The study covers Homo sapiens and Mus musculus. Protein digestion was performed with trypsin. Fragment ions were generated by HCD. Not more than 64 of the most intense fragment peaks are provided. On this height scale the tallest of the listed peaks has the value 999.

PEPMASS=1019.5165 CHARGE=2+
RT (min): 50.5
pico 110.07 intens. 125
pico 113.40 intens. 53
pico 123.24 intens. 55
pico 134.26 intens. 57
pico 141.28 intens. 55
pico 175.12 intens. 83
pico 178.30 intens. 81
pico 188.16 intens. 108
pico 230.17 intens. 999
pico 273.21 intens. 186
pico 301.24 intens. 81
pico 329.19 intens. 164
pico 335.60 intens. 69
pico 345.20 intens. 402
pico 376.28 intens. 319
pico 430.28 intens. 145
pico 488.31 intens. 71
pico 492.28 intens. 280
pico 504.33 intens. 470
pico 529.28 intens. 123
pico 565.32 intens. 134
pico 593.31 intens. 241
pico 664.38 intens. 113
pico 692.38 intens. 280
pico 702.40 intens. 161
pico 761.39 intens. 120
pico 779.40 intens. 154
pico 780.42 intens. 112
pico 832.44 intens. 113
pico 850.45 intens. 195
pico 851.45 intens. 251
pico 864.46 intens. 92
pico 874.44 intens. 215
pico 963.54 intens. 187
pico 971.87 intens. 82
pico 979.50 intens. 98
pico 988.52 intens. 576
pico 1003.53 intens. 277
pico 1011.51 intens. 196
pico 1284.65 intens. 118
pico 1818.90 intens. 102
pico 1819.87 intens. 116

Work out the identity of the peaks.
{"376.28": "y1", "504.33": "y2", "345.20": "b1", "593.31": "b3", "692.38": "b4", "779.40": "b5", "850.45": "b6", "963.54": "b7", "702.40": "y4-CH4SO", "874.44": "y6-CH4SO", "1011.51": "y7-CH4SO", "761.39": "b5-H2O", "832.44": "b6-H2O", "565.32": "a3", "664.38": "a4", "110.07": "imm(H)", "230.17": "tag ion"}

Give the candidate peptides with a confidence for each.
[+229.1629]-DFTVSALHGDM[+15.9949]DQK[+229.1629] 0.99

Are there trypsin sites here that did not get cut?
No, none.

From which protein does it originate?
Eukaryotic initiation factor 4A-II (EIF4A2, Q14240, Homo sapiens), residues 297 to 310; number of other genes with the same peptide: 1.

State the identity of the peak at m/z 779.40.
Assignment for m/z 779.40: b5, i.e. the first 5 residues (DFTVS), charge 1+.

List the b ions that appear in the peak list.
b1, b3, b4, b5, b6 and b7.